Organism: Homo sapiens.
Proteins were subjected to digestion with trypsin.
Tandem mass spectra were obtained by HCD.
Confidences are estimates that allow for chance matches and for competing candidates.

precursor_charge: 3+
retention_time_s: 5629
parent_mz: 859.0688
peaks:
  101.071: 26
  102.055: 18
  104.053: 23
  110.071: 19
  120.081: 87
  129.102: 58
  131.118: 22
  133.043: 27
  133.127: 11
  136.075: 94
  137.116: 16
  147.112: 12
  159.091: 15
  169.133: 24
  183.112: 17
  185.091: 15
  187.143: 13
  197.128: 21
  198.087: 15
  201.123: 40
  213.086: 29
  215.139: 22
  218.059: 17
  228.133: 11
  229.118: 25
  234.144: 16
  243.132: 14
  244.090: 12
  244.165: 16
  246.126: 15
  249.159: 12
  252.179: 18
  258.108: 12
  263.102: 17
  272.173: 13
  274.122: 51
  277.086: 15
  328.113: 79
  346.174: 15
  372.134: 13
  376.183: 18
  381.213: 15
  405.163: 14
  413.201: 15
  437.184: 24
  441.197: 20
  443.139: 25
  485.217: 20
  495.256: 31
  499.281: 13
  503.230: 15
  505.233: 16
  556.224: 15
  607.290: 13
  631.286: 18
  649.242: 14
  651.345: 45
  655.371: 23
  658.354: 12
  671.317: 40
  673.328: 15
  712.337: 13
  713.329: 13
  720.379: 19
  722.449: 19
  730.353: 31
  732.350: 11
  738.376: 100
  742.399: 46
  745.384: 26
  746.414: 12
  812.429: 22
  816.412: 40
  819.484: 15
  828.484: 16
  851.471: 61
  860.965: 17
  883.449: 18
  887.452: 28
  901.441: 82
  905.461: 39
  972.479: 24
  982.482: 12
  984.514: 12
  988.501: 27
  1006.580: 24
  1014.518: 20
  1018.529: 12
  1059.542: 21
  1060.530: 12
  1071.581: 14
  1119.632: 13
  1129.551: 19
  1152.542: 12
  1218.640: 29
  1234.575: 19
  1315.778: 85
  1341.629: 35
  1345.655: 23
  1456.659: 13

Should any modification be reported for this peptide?
Yes, specifically carbamidomethylation on C2.

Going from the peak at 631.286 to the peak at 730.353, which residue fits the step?
Observed difference: 99.067. Matching residue: valine (V). Residue mass: 99.068.

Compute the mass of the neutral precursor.
2574.185 Da, from (m/z − 1.00728) × 3.

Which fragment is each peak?
y7	738.38
immonium Y	136.08
immonium F	120.08
y8	901.44
internal DPD	328.11
y1-H2O	129.10
y6	651.35
y12^2	671.32
y12	1341.63
y4	495.26
b7	730.35
immonium C(cam)	133.04
immonium Q	101.07
internal DPDD	443.14
b9	972.48
internal PDDL	441.20
y9	1014.52
b5-H2O	485.22
b11	1234.58
y10	1129.55
b6	631.29
immonium E	102.06
internal IFD	376.18
b2	218.06
y2	234.14
y3	381.21
b5	503.23
b7-NH3	713.33
b4-H2O	372.13
b7-H2O	712.34
y13	1456.66
y1	147.11

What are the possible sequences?
* GC[Carbamidomethyl]ATLQVEIFDPDDLYSGVNFSK - 99%

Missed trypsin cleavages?
No site was missed.

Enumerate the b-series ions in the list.
b2, b5, b6, b7, b9 and b11.